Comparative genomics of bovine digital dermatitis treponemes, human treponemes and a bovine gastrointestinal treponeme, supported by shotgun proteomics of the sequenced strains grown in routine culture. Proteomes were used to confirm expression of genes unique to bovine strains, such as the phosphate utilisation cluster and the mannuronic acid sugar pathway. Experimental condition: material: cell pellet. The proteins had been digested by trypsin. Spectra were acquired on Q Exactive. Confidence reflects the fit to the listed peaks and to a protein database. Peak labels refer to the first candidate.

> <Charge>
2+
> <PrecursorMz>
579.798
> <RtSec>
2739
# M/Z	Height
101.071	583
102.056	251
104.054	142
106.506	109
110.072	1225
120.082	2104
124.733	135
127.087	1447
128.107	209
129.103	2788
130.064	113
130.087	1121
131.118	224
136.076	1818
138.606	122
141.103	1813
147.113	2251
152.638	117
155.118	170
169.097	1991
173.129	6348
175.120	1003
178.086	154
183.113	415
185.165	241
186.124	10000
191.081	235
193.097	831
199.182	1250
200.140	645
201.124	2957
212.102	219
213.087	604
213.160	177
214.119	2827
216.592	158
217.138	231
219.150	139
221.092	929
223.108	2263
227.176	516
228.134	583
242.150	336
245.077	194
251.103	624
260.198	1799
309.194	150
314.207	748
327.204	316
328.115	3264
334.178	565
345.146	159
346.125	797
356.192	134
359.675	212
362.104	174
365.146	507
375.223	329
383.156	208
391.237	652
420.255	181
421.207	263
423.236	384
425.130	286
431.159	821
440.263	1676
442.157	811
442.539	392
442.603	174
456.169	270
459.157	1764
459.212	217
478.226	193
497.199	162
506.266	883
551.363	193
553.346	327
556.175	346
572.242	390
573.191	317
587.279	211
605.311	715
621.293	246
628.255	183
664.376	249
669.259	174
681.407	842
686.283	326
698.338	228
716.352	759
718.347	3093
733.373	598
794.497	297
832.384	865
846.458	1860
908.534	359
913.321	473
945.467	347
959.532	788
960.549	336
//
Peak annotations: 186.124 a2, 328.115 internal PDD, 718.347 y6, 214.119 b2, 129.103 y1-H2O, 147.113 y1, 260.198 y2, 459.157 internal PDDM, 130.087 y1-NH3, 506.266 y4, 832.384 y7, 442.157 internal NPDD, 391.237 y3, 572.242 internal PDDMI, 423.236 b4-H2O, 945.467 y8, 327.204 b3, 621.293 y5, 359.675 y6^2, 362.104 internal DDM, 309.194 b3-H2O, 104.054 M immonium
Proposed peptide: NVINPDDMIK (confidence 99%)
Chemical formula: C49H83N13O17S; Calculated monoisotopic mass: 1157.5751 Da; Backbone bonds with an ion: 8 of 9; From protein: Leucine--tRNA ligase (leuS, A0AAE6M7K1); Order taken from the database: N1-V2
Likely also present: SIILQTEDLK (2+), giving 201.124 b2, 314.207 b3, 375.223 y3, 605.311 y5, 733.373 y6, 846.458 y7